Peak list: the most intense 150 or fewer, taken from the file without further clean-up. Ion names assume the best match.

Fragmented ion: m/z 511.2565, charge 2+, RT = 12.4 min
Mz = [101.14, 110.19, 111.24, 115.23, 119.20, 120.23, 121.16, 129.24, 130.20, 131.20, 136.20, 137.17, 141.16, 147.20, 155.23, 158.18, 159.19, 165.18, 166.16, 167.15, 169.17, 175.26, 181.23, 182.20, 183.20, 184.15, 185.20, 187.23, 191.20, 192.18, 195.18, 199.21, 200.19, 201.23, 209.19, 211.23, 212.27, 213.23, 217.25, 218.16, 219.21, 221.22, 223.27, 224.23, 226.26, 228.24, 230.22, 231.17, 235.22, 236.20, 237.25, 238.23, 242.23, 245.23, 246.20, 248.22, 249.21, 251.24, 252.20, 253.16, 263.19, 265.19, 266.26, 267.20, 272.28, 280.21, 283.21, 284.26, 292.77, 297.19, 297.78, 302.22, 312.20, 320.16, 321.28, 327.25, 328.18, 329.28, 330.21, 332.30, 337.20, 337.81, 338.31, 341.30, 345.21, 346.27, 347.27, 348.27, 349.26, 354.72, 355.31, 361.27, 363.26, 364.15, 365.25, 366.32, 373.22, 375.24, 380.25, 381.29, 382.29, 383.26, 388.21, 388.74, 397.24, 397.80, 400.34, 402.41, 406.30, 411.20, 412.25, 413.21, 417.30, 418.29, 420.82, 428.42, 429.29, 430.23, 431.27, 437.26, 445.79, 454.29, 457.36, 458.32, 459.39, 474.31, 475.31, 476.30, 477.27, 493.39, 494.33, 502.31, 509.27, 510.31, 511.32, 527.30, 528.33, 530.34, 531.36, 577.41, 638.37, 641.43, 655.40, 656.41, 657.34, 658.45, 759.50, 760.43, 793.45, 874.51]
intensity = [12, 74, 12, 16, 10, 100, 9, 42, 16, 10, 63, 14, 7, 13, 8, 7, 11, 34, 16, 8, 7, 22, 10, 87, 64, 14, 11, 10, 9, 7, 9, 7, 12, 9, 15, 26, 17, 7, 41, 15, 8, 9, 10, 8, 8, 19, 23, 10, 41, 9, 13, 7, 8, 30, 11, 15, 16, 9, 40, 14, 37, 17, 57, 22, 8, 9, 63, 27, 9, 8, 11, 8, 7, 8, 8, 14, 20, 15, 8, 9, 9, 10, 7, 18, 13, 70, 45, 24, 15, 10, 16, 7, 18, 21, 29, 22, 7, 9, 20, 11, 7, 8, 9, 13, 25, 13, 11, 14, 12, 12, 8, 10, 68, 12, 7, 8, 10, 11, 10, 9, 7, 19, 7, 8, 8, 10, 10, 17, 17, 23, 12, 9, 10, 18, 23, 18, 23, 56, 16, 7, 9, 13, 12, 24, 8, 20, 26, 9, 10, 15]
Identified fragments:
* 346.27 = y3
* 417.30 = y4
* 530.34 = y5
* 235.22 = a2
* 263.19 = b2
* 759.50 = y7
* 175.26 = y1
* 364.15 = b3
* 658.45 = y6
* 531.36 = y5 isotope
* 874.51 = y8
* 418.29 = y4 isotope
* 474.31 = b4-H2O
* 760.43 = y7 isotope
* 502.31 = p-H2O 2+
* 272.28 = y2-NH3
* 577.41 = a5
* 158.18 = y1-NH3
Assignment: FDTQIAGNR (0.99)
PTMs: none
Calculated monoisotopic mass: 1020.4989 Da
Error: -0.4 ppm
Matched intensity: 17%
Bond coverage: 7 of 8
Taxon: Apis mellifera
Neutral mass: 1020.498 Da
Order not fixed by the main ion series: G7-N8

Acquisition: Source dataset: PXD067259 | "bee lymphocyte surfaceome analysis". Species sampled: Apis mellifera. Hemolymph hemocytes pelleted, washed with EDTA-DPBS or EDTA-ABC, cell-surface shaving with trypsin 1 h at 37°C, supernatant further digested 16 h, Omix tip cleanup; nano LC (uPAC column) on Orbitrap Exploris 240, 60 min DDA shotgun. Recorded for this sample: material: hemocytes; extract: cell-surface tryptic shaving peptides. Proteolytic enzyme: trypsin. Peptides were fragmented with HCD and the spectra were recorded on Orbitrap Exploris 240. Low-resolution MS/MS; allow 0.5 m/z on fragment masses.